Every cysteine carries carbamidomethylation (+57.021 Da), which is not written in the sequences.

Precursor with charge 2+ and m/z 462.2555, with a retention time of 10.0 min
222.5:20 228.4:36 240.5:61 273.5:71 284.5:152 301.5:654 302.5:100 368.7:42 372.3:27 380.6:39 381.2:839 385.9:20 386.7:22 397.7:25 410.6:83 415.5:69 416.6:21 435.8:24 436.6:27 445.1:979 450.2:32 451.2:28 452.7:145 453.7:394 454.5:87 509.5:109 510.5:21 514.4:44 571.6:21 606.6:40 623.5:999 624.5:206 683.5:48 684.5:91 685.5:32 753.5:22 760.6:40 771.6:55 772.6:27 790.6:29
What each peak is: b_2 = 301.5 | y_7^2 = 381.2 | y_4 = 410.6 | b_3 = 415.5 | b_3 M+1 = 416.6 | precursor-H2O^2 = 453.7 | y_5 = 509.5 | y_5 M+1 = 510.5 | b_4 = 514.4 | b_5 = 571.6 | y_6-NH3 = 606.6 | y_6 = 623.5 | y_6 M+1 = 624.5 | b_6 = 684.5 | b_6 M+1 = 685.5 | b_7-H2O = 753.5 | y_7 = 760.6 | b_7 = 771.6 | b_7 M+1 = 772.6
Top hit: YHNVGLSK(+6.02) [0.99]
Calculated mass: 922.4968 Da | Precursor mass error: -0.4 ppm | Intensity explained: 65% | Cleavages seen: 7 of 7 | Measured neutral mass: 922.496 Da | Residues whose order the peaks leave open: none

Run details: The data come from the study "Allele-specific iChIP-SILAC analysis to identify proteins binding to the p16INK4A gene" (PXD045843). Organism(s): Homo sapiens. Digestion was done with trypsin. Tandem mass spectra were obtained on LTQ Orbitrap Velos by means of CID fragmentation. Fragments were measured at unit resolution, so match them within 0.5 m/z.